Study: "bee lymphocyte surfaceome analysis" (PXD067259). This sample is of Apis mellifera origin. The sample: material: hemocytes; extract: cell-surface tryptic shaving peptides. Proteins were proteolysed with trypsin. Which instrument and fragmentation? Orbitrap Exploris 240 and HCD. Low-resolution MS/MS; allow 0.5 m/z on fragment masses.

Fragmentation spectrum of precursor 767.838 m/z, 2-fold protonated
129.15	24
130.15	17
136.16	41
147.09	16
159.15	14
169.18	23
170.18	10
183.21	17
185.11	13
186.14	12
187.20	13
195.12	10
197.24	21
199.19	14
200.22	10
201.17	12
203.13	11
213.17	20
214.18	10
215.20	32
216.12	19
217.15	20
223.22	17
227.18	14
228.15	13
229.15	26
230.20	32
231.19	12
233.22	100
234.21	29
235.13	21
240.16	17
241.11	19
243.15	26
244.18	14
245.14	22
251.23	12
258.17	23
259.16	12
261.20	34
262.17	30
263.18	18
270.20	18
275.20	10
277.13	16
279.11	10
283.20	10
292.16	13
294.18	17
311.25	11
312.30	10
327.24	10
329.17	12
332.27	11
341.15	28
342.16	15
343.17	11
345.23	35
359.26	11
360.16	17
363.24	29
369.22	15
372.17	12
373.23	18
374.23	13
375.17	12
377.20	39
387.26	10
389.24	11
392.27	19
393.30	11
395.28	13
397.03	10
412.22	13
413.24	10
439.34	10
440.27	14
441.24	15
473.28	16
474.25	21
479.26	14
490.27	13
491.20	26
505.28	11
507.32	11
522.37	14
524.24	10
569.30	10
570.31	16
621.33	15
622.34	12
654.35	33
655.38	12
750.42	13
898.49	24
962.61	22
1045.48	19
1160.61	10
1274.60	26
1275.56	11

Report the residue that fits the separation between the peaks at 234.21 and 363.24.
Subtraction gives 129.03, which matches the residue mass of glutamate (E) (129.04).

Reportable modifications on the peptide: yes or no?
None.

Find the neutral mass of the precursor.
1533.661 Da, found by subtracting 1.00728 from the m/z and multiplying the difference by 2.

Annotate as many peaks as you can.
129.15 is y1-H2O | 136.16 is Y immonium | 147.09 is y1 | 217.15 is y2-NH3 | 233.22 is a2 | 234.21 is y2 | 243.15 is b2-H2O | 261.20 is b2 | 345.23 is y3-H2O | 363.24 is y3 | 473.28 is b4-NH3 or y4-H2O | 474.25 is y4-NH3 | 490.27 is b4 | 491.20 is y4 | 654.35 is y5 | 655.38 is y5 iso1 | 898.49 is y7 | 1045.48 is y8 | 1160.61 is y9 | 1274.60 is y10 | 1275.56 is y10 iso1

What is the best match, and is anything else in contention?
IFNDFEDYQESK
ID confidence: very strong, 99%

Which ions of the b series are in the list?
b2 and b4.

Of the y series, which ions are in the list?
y1, y2, y3, y4, y5, y7, y8, y9 and y10.

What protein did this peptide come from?
DnaJ homolog l(2)tid, mitochondrial (LOC411359, A0A7M7KYZ0), residues 201 to 212.

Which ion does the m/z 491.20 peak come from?
m/z 491.20 is due to y4, that is, the last 4 residues (QESK), charge 1+.